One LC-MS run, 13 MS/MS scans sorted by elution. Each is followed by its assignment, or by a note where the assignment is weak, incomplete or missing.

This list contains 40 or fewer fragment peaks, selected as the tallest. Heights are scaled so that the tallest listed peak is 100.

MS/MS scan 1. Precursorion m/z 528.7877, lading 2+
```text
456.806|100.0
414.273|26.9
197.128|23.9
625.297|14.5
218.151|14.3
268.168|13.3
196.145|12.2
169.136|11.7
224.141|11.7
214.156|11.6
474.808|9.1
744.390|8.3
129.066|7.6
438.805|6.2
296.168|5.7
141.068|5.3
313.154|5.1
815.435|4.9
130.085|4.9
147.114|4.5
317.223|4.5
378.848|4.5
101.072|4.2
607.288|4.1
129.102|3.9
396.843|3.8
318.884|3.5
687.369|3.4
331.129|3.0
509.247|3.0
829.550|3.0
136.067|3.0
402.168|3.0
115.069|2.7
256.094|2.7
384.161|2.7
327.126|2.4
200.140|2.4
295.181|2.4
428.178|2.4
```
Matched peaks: 101.072: a1, 129.102: y1-H2O, 130.085: y1-NH3, 147.114: y1, 200.140: y2-H2O, 214.156: a2, 218.151: y2, 224.141: b2-H2O, 268.168: int. PVA, 295.181: b3-H2O, 296.168: b3-NH3, 317.223: y3, 331.129: int. GGTD, 414.273: y4, 625.297: b7-H2O, 687.369: y7, 744.390: y8, 815.435: y9
Candidates:
- QLAGGTDPVAK (prob. 99%)
Mass error: -0.3 ppm; Intensity explained: 39%; Cleavages seen: 7 of 10; Protein match: Nucleoside diphosphate kinase (ndk, Q8NN43); Protein positions: 87-97; Organism: Corynebacterium glutamicum

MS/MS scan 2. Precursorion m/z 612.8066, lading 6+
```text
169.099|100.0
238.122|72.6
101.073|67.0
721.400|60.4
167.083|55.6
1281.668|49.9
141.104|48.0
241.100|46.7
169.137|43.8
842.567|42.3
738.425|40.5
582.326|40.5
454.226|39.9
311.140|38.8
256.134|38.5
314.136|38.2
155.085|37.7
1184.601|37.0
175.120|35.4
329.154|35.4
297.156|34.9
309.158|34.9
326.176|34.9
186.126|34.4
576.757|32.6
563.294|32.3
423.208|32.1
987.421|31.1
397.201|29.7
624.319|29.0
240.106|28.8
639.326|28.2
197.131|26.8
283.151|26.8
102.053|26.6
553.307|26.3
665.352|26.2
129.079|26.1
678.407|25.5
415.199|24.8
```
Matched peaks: 102.053: imm(E), 175.120: y1, 721.400: y7-NH3, 738.425: y7, 1184.601: y11, 1281.668: y12
Candidates:
- ATQPSAPVEQAQEAPAQTSTAPASAPSEETPAAPARR (prob. 60%)

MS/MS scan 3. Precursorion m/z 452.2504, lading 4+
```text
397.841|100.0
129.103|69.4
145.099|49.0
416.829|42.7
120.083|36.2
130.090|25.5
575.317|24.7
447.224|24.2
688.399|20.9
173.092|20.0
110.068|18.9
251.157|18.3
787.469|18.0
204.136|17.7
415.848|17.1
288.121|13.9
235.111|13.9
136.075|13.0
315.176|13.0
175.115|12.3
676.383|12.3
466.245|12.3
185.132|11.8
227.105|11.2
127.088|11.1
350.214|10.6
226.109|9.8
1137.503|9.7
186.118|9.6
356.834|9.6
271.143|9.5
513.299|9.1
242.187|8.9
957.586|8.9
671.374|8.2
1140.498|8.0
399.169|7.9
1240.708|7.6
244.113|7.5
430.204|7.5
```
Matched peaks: 120.083: imm(F), 129.103: y1-H2O, 145.099: a2, 173.092: b2, 204.136: y2, 288.121: int. TAD, 447.224: y4, 575.317: y5, 671.374: y6-NH3, 688.399: y6, 787.469: y7, 957.586: y9
Candidates:
- ATTADFKNGLVLKNEGK (prob. 90%)
Mass error: +2.3 ppm; Intensity explained: 41%; Cleavages seen: 7 of 16; Protein match: Elongation factor P (efp, Q45288); Protein positions: 2-18; Organism: Corynebacterium glutamicum

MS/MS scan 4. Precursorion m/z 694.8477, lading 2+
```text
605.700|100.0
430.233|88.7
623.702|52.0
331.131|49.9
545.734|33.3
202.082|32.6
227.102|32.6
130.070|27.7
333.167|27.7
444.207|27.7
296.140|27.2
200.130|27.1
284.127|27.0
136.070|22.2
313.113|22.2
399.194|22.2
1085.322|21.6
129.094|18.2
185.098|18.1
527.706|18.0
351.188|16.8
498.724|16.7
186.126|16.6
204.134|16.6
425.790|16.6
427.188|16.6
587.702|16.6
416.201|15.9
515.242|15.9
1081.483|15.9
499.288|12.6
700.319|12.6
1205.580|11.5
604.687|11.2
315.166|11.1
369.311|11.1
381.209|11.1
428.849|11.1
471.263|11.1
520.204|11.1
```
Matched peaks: 204.134: y2, 313.113: b3-H2O, 315.166: y3-H2O, 331.131: b3, 427.188: b4-NH3, 430.233: y4, 444.207: b4, 515.242: b5
Candidates:
- [Acetyl]-SSNIAITTEPEGK (prob. 90%)
Mass error: -1.6 ppm; Intensity explained: 26%; Cleavages seen: 5 of 12; Protein match: Ectoine/glycine betaine/proline transporter EctP (ectP, Q79VE0); Protein positions: 2-14; Organism: Corynebacterium glutamicum

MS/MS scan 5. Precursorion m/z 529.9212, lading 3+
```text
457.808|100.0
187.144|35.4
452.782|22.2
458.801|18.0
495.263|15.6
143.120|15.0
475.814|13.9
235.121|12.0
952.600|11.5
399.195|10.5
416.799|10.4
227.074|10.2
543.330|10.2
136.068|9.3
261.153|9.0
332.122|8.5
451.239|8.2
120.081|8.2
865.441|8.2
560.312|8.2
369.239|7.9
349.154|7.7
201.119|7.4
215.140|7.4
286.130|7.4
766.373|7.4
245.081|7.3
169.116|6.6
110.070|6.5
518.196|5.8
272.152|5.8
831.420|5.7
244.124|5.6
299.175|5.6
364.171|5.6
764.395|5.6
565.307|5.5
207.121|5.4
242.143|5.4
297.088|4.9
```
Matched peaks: 110.070: imm(H), 187.144: a2, 215.140: b2, 261.153: y2, 495.263: y4, 865.441: y8-CH4SO
Candidates:
- TIEDSIVGMM[Oxidation]PHNK (prob. 30%)
- TIEDSIVGM[Oxidation]MPHNK (prob. 30%)
The site of the modification is ambiguous.

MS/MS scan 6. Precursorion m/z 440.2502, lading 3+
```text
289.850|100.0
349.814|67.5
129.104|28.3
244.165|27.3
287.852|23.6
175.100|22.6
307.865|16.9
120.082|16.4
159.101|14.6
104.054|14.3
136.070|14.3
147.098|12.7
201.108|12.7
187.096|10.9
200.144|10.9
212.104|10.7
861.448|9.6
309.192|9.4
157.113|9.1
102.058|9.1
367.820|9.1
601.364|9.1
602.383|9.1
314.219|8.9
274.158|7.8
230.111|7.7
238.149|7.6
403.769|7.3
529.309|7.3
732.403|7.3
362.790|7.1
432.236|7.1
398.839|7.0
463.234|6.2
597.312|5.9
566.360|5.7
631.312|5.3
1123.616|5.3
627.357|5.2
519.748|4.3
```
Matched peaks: 104.054: imm(M), 129.104: y1-H2O, 244.165: y2, 601.364: y6, 732.403: y7
Candidates:
- SSLISVMSAAKPK (prob. 90%)
Mass error: -2.9 ppm; Intensity explained: 15%; Cleavages seen: 3 of 12; Protein match: GTPase Obg (obg, P0C1E6); Protein positions: 173-185; Organism: Corynebacterium glutamicum

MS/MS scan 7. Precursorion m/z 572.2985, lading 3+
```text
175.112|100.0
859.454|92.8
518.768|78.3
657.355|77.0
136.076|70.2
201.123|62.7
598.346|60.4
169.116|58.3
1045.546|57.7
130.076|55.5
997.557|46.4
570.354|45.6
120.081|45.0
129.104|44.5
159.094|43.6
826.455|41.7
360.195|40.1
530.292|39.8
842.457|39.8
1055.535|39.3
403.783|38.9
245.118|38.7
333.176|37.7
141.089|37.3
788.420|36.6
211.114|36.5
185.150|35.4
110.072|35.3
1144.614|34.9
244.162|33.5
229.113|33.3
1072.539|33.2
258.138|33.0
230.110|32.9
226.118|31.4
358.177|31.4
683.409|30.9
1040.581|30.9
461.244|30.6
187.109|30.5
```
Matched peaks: 159.094: imm(W), 788.420: y6, 859.454: y7, 1045.546: y8
Candidates:
- AQDIELWAIQKEDR (prob. 60%)

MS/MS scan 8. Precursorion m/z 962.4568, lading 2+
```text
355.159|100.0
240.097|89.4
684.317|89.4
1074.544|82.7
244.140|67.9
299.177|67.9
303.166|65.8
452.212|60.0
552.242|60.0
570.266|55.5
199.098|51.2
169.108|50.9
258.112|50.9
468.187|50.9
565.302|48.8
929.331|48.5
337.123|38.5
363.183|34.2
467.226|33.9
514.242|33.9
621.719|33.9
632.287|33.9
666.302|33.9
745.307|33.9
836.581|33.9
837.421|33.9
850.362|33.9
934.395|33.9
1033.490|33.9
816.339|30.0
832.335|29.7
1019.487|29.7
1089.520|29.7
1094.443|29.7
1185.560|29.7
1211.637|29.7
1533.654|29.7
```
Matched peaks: 240.097: b2-H2O, 258.112: b2, 355.159: b3, 850.362: b7, 1074.544: y10, 1533.654: b14
Candidates:
- [Acetyl]-TNPEQTHPAASLEDMIK (prob. 90%)
Mass error: -2.8 ppm; Intensity explained: 22%; Cleavages seen: 4 of 16; Protein match: Fructose 1,6-bisphosphatase (cgR_0905, A0AB72V9M1); Protein positions: 2-18; Organism: Corynebacterium glutamicum

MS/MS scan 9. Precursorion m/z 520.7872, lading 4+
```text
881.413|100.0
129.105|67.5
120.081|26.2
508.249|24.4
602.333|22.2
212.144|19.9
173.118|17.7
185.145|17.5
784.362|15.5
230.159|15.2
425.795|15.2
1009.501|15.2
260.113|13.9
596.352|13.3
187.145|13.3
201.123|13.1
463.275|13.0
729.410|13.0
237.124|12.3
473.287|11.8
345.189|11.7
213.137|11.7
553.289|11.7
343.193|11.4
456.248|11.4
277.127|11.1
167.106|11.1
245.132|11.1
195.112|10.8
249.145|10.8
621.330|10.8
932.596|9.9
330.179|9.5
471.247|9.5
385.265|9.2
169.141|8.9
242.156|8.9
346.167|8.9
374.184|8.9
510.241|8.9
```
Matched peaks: 120.081: imm(F), 508.249: y4, 602.333: b6, 784.362: y6, 881.413: y7, 1009.501: y8
Candidates:
- KMGALTIGVVTKPFEFEGR (prob. 90%)
Mass error: +0.5 ppm; Intensity explained: 31%; Cleavages seen: 5 of 18; Protein match: Cell division protein FtsZ (ftsZ, P94337); Protein positions: 120-138; Organism: Corynebacterium glutamicum

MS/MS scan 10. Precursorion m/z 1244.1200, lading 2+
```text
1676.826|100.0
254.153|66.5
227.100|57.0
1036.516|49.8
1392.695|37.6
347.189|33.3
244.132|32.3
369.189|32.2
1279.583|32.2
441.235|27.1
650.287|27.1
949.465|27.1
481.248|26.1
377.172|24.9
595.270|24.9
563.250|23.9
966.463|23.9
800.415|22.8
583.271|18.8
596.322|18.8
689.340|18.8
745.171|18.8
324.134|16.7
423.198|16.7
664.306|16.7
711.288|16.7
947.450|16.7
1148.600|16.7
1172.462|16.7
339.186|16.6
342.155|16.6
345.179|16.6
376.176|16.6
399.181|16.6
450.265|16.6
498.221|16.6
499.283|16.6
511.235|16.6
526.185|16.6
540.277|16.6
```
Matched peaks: 254.153: b3-H2O, 947.450: y9-H2O, 1036.516: y10, 1279.583: y12, 1392.695: y13, 1676.826: y16
Candidates:
- ATVVDPEVGINLNEAGEEVFGTAR (prob. 60%)

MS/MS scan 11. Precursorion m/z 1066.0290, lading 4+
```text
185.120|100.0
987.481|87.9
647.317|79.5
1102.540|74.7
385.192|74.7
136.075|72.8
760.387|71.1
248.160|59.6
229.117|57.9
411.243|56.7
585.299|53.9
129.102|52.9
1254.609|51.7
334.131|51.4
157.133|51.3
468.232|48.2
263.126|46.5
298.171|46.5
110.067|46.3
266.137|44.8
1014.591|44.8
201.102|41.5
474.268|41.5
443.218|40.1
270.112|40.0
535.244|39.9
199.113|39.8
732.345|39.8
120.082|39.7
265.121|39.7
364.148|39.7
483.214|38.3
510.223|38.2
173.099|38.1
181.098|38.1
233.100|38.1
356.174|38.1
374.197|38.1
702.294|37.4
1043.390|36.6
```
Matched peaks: 120.082: imm(F), 129.102: y1-H2O, 136.075: imm(Y), 157.133: a2, 248.160: y2
Candidates:
- ALAEYVVEGMPTVIPFHQHIVENPAFVGNDEGFEIYTK (prob. 55%)

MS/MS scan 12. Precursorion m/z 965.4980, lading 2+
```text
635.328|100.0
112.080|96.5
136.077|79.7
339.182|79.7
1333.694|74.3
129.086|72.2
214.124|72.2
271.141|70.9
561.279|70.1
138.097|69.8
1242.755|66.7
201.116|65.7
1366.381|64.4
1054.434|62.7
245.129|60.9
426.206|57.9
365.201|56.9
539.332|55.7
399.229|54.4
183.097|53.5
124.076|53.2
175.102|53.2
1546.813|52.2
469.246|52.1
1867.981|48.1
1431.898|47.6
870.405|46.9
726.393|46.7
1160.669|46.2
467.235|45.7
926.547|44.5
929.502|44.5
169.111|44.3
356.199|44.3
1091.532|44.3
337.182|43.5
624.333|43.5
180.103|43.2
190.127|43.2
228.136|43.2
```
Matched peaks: 245.129: y2-NH3, 271.141: b3, 635.328: y5, 1091.532: y9
Candidates:
- AAQLNVELVELDELMSR (prob. 60%)

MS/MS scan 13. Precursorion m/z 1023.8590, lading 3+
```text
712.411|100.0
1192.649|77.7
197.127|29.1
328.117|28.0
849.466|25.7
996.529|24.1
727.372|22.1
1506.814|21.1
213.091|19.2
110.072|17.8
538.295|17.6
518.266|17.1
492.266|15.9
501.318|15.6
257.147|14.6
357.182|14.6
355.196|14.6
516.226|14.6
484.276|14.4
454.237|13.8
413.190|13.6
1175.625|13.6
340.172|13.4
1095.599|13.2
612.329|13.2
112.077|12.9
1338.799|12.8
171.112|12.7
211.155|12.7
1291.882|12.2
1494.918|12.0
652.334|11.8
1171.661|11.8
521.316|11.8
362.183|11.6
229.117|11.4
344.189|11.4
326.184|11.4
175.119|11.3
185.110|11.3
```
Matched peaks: 110.072: imm(H), 171.112: b2, 175.119: y1, 197.127: int. PV, 229.117: int. LD, 355.196: int. SGLP, 501.318: y5, 538.295: int. PNGGIV, 712.411: y7, 849.466: y8, 996.529: y9, 1095.599: y10, 1175.625: y11-NH3, 1192.649: y11, 1506.814: y15
Candidates:
- LGTELDLFSFPDDLGSGLPVFHPNGGIVR (prob. 90%)
Mass error: -1.8 ppm; Intensity explained: 53%; Cleavages seen: 9 of 28; Protein match: Threonine--tRNA ligase (thrS, Q8NPZ0); Protein positions: 278-306; Organism: Corynebacterium glutamicum

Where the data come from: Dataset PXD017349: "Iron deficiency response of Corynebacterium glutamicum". Species of origin: Corynebacterium glutamicum ATCC 13032. Conditions of this sample: strain: ATCC 13032; genotype: wild type; material: cells; medium: glucose minimal medium; time: late exponential phase; treatment: regular iron; dose: 36 µM iron. Digestion was done with trypsin. Instrument of acquisition: TripleTOF 6600.